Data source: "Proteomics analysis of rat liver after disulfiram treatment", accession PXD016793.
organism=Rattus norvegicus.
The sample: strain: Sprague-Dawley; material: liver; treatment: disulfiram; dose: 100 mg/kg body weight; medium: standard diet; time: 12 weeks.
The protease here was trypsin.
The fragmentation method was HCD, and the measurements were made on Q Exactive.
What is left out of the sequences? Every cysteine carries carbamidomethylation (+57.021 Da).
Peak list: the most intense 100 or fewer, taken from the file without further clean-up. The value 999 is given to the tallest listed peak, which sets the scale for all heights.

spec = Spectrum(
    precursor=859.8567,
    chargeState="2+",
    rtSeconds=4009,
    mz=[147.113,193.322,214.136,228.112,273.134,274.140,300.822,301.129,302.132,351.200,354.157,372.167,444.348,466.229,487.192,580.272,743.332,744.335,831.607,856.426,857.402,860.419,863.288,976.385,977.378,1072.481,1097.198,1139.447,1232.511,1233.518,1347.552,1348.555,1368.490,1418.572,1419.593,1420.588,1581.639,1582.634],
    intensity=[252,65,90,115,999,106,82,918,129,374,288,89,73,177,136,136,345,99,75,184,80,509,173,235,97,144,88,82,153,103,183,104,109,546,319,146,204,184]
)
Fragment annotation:
ion	m/z
y1	147.113
y3	351.200
y4	466.229
y5	580.272
y6	743.332
y7	856.426
y9	1072.481
y10	1232.511
y11	1347.552
y12	1418.572
y13	1581.639
b2	301.129
b3	372.167
b4	487.192
b7	863.288
b8	976.385
b9	1139.447
b11	1368.490
b3-H2O	354.157
a2	273.134
a2 13C	274.140
b2 13C	302.132
y6 13C	744.335
y10 13C	1233.518
y11 13C	1348.555
y13 13C	1582.634
Interpretation: HYADCSEIYNDGFK, firm, 99%
Modified residues: only the fixed ones; Elemental formula: C75H103N19O26S; Theoretical neutral mass: 1717.7042 Da; Mass error: -3.1 ppm; Matched intensity: 79%; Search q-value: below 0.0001; Organism: Rattus norvegicus; Order not fixed by the main ion series: S6-E7, G12-F13